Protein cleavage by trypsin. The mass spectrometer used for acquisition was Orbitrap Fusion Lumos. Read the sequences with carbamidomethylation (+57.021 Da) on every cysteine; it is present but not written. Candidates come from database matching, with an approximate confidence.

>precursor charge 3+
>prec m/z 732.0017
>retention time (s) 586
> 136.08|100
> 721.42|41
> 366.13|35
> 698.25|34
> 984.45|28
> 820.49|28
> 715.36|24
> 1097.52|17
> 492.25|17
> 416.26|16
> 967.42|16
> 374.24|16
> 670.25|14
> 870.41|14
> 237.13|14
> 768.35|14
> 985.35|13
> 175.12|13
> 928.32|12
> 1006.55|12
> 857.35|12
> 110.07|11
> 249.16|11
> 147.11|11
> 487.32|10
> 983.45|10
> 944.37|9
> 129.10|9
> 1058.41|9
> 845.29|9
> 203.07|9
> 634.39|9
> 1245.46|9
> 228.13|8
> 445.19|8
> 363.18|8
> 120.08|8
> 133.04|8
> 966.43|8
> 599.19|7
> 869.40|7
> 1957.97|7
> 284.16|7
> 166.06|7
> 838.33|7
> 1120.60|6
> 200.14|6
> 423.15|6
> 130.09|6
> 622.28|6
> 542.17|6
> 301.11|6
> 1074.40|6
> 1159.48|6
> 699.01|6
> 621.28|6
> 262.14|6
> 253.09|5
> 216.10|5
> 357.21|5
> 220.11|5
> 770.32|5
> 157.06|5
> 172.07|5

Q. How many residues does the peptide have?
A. 20 residues long.

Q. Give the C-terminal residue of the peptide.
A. K, that is, lysine.

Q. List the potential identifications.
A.
* CEHDGVM[Oxidation]TGANGEVSFINIK, probability 0.99

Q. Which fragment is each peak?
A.
m/z 721.42: y6
m/z 698.25: b6
m/z 820.49: y7
m/z 374.24: y3
m/z 985.35: b9-H2O
m/z 928.32: b8-H2O
m/z 1006.55: y9
m/z 110.07: Imm-H
m/z 147.11: y1
m/z 487.32: y4
m/z 129.10: y1-H2O
m/z 845.29: b7
m/z 634.39: y5
m/z 1245.46: b12
m/z 120.08: Imm-F
m/z 133.04: a1
m/z 599.19: b5
m/z 1120.60: y10
m/z 423.15: b7++
m/z 130.09: y1-NH3
m/z 542.17: b4
m/z 301.11: int NGE
m/z 1074.40: b10
m/z 357.21: y3-NH3